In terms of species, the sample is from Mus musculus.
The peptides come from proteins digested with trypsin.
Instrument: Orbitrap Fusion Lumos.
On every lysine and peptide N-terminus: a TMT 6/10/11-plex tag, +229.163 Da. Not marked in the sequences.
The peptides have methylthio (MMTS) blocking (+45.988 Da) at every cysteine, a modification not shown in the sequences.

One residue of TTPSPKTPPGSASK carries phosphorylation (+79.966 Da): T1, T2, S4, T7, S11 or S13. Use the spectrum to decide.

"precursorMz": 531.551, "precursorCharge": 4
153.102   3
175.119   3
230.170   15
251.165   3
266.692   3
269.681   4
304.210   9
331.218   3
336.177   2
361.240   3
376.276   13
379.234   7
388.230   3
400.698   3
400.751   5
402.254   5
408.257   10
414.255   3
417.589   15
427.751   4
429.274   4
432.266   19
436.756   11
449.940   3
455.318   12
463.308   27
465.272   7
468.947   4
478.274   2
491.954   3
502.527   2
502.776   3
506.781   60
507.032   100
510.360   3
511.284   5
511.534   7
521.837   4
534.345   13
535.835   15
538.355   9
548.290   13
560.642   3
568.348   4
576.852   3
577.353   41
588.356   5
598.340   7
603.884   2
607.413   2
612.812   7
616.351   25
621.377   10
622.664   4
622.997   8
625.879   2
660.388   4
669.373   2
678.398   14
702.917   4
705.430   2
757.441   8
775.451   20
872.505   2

Modified at T7: TTPSPKT[Phospho]PPGSASK. What is seen for b_6 2+ at 535.835 and b_4 at 616.351 fits T7 and does not fit S4. What is seen for y_7 2+ at 436.756, y_5 at 678.398 and y_6 at 775.451 fits T7 and does not fit S11. The assignment to T7 agrees with b_2 at 432.266, b_6 2+ at 535.835 and b_4 at 616.351, while the assignment to T2 does not.

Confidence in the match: 99%
Fragment annotation: 230.170 (tag ion), 331.218 (b_1), 376.276 (y_1), 388.230 (y_6 2+), 414.255 (b_2-H2O), 427.751 (y_7-H2O 2+), 432.266 (b_2), 436.756 (y_7 2+), 455.318 (PK internal), 463.308 (y_2), 478.274 (y_8-H3PO4 2+), 534.345 (y_3), 535.835 (b_6 2+), 577.353 (b_7-H3PO4 2+), 588.356 (a_4), 598.340 (b_4-H2O), 616.351 (b_4), 621.377 (y_4), 625.879 (b_8-H3PO4 2+), 660.388 (y_5-H2O), 678.398 (y_5), 702.917 (b_10-H3PO4 2+), 705.430 (y_10-H3PO4 2+), 757.441 (y_6-H2O), 775.451 (y_6), 872.505 (y_7)